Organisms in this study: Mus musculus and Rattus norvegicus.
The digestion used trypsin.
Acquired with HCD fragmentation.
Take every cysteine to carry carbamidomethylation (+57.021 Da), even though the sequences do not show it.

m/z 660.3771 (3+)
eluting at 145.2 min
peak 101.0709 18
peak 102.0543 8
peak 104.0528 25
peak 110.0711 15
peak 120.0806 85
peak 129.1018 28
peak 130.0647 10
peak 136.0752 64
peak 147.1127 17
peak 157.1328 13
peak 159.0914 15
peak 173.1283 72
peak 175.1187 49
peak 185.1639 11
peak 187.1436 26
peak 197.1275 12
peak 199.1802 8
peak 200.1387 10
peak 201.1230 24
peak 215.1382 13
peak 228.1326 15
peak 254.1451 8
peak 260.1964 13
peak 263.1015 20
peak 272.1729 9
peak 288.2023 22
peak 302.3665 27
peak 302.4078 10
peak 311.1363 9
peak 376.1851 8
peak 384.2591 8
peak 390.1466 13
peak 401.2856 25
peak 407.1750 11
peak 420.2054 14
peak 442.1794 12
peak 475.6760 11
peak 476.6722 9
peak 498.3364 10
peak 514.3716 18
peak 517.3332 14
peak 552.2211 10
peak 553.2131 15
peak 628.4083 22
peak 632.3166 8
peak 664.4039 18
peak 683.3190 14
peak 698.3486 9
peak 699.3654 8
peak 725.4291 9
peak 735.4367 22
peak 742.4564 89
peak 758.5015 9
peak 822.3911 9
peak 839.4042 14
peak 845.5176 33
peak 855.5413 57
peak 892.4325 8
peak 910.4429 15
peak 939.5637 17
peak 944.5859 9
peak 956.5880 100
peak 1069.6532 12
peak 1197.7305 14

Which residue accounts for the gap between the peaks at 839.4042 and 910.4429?
Observed difference: 71.0387. Matching residue: alanine (A). Residue mass: 71.0371.

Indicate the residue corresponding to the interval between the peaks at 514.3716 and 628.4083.
gap=114.0367; residue=asparagine (N); residue mass=114.0429

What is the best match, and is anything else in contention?
QMFYIVGAITLNNLLLR
Posterior probability: 0.99

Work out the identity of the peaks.
- y1 +R, 175.1187
- y2 +L, 288.2023
- y3 +L, 401.2856
- y4 +L, 514.3716
- y5 +N, 628.4083
- y6 +N, 742.4564
- y7 +L, 855.5413
- y8 +T, 956.5880
- y11 +GAI, 1197.7305
- b3 +QMF, 407.1750
- b5 +YI, 683.3190
- b7 +VG, 839.4042
- b8 +A, 910.4429
- y3-NH3, 384.2591
- y6-NH3, 725.4291
- y8-NH3, 939.5637
- b3-NH3, 390.1466
- b4-H2O, 552.2211
- b4-NH3, 553.2131
- b7-NH3, 822.3911
- b8-H2O, 892.4325
- a1, 101.0709
- IT-CO internal, 187.1436
- IT-H2O internal, 197.1275
- LN-CO internal, 200.1387
- IT internal, 215.1382
- LN internal, 228.1326
- FY internal, 311.1363
- MFY internal, 442.1794
- M immonium, 104.0528
- F immonium, 120.0806
- Y immonium, 136.0752

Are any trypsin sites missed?
Missed sites: 0.

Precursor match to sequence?
From the calculated m/z, 660.3764, an error of +1.1 ppm follows.